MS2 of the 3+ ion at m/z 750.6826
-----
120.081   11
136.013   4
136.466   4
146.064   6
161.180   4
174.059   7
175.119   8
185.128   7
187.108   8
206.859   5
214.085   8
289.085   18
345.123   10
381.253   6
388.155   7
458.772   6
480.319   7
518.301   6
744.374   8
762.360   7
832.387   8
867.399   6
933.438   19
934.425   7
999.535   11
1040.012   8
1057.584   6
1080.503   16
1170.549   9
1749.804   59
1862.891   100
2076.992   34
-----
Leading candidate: [Acetyl]-MDVLSRPAEEFGNDETLER, confident
Mods: acetylation on the N-terminus
Formula: C94H148N26O36S
Cleavages seen: 10 of 18
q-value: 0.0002
Neutral mass: 2249.026 Da
Residues whose order the peaks leave open: S5-R6, P7-E10, G12-N13, D14-E15, T16-E18
Annotation: 120.08 F immonium; 146.06 a1; 174.06 b1; 175.12 y1; 289.09 b2; 388.16 b3; 518.30 y4; 744.37 b6; 762.36 y6; 933.44 y8; 1080.50 y9; 1170.55 b10; 1749.80 y15; 1862.89 y16; 2076.99 y18

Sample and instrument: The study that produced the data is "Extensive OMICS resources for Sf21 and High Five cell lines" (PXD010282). Species in the dataset: Spodoptera frugiperda and Trichoplusia ni. Sample conditions: strain: High Five; material: cells; extract: tryptic peptides, high pH reversed-phase prefractionated; method: MaxQuant Andromeda peak list, HCD FTMS. The peptides result from digestion with trypsin. Multiply charged fragments may be listed at their singly charged m/z, since the data were charge-deconvoluted.